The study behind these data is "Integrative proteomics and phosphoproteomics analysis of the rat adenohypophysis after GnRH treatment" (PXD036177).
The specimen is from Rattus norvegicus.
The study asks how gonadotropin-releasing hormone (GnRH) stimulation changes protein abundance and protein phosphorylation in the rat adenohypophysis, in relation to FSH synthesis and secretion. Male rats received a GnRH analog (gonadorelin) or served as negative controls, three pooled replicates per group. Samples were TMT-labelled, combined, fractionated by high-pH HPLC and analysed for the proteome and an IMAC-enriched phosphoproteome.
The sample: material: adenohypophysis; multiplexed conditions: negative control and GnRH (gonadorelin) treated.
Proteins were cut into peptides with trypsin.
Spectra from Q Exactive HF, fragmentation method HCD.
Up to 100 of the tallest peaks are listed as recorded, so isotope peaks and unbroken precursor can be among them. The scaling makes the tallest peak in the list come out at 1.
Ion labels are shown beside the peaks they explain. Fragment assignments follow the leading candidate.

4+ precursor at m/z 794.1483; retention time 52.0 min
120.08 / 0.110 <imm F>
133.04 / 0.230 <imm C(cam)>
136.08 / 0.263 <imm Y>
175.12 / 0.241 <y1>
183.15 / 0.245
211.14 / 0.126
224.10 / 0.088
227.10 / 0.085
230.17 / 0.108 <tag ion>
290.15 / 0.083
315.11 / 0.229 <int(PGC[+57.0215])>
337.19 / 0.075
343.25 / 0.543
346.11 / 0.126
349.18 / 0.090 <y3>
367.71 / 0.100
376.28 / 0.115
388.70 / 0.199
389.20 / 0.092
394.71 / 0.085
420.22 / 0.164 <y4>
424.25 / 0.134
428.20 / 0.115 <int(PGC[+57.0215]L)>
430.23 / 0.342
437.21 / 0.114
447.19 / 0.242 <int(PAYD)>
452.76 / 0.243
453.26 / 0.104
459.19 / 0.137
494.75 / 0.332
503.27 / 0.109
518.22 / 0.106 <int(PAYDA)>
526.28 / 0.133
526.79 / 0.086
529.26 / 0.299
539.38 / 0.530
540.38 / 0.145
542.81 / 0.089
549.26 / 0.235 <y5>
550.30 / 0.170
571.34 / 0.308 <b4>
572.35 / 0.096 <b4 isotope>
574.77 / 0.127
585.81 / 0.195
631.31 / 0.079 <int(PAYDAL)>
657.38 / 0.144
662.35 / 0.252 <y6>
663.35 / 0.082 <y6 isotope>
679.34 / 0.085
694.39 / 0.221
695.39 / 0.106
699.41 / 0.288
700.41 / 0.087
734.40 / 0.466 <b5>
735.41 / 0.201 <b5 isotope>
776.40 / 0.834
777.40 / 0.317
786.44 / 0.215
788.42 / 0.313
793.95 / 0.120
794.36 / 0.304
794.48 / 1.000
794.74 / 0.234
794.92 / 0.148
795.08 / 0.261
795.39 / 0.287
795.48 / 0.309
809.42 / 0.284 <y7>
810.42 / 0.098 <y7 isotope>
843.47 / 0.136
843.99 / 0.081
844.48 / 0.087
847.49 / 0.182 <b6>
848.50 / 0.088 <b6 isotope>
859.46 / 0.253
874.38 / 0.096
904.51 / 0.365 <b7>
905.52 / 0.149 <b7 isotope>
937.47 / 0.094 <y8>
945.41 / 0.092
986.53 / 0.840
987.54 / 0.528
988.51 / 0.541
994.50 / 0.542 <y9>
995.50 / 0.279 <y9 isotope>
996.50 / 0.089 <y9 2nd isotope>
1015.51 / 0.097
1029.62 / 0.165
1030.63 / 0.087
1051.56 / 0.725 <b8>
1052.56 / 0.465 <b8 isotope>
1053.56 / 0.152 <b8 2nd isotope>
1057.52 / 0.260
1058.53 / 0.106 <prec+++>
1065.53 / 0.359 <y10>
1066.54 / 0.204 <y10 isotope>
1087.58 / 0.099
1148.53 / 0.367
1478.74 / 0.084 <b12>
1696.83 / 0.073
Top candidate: [+229.1629]-GQGVYLGM[+15.9949]PGC[+57.0215]LPAYDALAGQFIEASSR
Confidence: 99%
Chemical formula: C137[13C]4H218N35[15N]O43S2; Explained intensity: 35%; Bond coverage: 15 of 27; Measured neutral mass: 3172.564 Da; Order taken from the database: G1-V4, P9-L12, P13-L18